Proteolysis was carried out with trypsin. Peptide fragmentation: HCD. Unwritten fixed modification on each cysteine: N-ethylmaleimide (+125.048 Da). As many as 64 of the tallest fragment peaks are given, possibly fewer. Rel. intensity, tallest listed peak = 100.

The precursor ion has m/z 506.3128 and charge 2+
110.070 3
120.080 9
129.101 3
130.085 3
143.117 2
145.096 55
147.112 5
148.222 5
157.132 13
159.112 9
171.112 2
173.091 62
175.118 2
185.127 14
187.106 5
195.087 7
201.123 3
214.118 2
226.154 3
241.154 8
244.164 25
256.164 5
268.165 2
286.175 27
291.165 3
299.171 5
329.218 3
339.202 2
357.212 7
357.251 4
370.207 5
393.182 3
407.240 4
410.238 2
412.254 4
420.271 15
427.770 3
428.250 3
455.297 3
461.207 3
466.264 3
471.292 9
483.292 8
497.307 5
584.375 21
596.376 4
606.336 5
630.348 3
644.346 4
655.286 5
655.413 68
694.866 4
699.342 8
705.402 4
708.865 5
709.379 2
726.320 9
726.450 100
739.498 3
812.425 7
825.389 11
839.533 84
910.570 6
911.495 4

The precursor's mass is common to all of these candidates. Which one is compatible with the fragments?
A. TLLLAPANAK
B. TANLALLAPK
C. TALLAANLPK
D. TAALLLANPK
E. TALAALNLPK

Final answer: E, TALAALNLPK.

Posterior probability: 99%
Explained peaks:
129.101 → y(1)-H2O
130.085 → y(1)-NH3
145.096 → a(2)
147.112 → y(1)
157.132 → int(AL-CO)
173.091 → b(2)
185.127 → int(AL)
226.154 → y(2)-H2O
244.164 → y(2)
256.164 → int(ALA)
268.165 → b(3)-H2O
286.175 → b(3)
299.171 → int(ALN)
329.218 → a(4)
339.202 → b(4)-H2O
357.212 → b(4)
357.251 → y(3)
370.207 → int(AALN)
410.238 → b(5)-H2O
412.254 → int(ALNL)
420.271 → y(8)^2+
428.250 → b(5)
471.292 → y(4)
497.307 → precursor-H2O^2+
584.375 → y(5)
655.413 → y(6)
726.450 → y(7)
839.533 → y(8)
910.570 → y(9)